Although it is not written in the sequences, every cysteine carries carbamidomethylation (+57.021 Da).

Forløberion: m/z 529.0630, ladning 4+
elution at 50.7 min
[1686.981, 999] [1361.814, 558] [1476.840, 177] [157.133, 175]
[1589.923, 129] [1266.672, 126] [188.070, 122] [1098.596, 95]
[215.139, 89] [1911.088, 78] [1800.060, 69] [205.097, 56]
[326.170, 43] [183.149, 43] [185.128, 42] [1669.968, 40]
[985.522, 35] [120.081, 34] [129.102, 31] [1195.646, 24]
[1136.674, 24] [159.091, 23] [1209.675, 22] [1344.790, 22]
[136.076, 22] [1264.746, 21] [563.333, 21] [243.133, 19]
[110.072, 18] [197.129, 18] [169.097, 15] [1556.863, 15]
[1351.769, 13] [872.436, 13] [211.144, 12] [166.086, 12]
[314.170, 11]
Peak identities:
166.086 → y1
1136.674 → y9
1361.814 → y11
1476.840 → y12
1589.923 → y13
1686.981 → y14
1800.060 → y15
185.128 → b2
314.170 → b3
1344.790 → y11-NH3
1911.088 → y16-H2O
157.133 → a2
183.149 → int(LP-CO)
205.097 → int(GF)
211.144 → int(LP)
215.139 → int(IE-CO)
243.133 → int(IE)
326.170 → int(PID)
120.081 → imm(F)
Putative peptide: AIELPIDPKLNKRRGFVF
Assignment confidence: almost certain, 99%
Molecular formula: C99H161N27O24; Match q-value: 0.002; Measured neutral mass: 2112.223 Da

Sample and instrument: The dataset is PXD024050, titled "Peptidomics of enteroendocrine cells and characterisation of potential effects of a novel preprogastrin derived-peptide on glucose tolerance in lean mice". Sampled organism(s): Mus musculus. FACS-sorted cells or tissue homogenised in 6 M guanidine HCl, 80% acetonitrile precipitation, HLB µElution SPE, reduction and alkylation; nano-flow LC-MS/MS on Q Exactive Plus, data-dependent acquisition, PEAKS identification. Enzyme: none (no digestion step).